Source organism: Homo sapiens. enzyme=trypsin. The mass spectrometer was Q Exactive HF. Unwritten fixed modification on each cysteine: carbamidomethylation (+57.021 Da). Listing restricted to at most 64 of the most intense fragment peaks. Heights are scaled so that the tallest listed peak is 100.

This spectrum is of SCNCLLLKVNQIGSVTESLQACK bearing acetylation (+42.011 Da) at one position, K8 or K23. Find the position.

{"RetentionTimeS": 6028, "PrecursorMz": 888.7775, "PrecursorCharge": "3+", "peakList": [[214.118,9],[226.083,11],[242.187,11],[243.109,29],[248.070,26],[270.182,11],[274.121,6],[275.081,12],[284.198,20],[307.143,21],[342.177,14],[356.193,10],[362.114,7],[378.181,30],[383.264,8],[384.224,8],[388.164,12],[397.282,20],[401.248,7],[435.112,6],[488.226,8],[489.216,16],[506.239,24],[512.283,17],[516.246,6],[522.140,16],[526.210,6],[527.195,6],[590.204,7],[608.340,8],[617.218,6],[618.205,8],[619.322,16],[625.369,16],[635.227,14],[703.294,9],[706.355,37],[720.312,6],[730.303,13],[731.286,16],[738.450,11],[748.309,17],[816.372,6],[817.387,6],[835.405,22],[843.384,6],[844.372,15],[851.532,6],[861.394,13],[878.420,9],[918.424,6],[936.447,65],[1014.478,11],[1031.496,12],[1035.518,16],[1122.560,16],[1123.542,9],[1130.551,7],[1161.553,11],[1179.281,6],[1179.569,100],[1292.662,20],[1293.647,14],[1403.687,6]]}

Putting the modification on K8 matches y6 at 706.355, y8 at 936.447 and y11 at 1179.569; putting it on K23 does not. Result: site K8, SCNCLLLK(+42.01)VNQIGSVTESLQACK.

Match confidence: 0.99
Explained peaks:
307.143 → y2 +CK
378.181 → y3 +A
506.239 → y4 +Q
619.322 → y5 +L
706.355 → y6 +S
835.405 → y7 +E
936.447 → y8 +T
1035.518 → y9 +V
1122.560 → y10 +S
1179.569 → y11 +G
1292.662 → y12 +I
248.070 → b2 +SC
362.114 → b3 +N
522.140 → b4 +C
635.227 → b5 +L
748.309 → b6 +L
861.394 → b7 +L
1031.496 → b8 +K(+42.01)
516.246 → b8 2+
1130.551 → b9 +V
488.226 → y4-H2O
489.216 → y4-NH3
817.387 → y7-H2O
918.424 → y8-H2O
1161.553 → y11-H2O
1403.687 → y13-NH3
617.218 → b5-H2O
618.205 → b5-NH3
730.303 → b6-H2O
731.286 → b6-NH3
843.384 → b7-H2O
844.372 → b7-NH3
1014.478 → b8-NH3
720.312 → a6
214.118 → internal VN
242.187 → internal K(+42.01)V-CO
243.109 → internal NQ
270.182 → internal K(+42.01)V
274.121 → internal CL
275.081 → internal CN
284.198 → internal LK(+42.01)
342.177 → internal VNQ
356.193 → internal NQI
383.264 → internal LK(+42.01)V
384.224 → internal K(+42.01)VN
388.164 → internal NCL
397.282 → internal LLK(+42.01)
435.112 → internal CNC
512.283 → internal K(+42.01)VNQ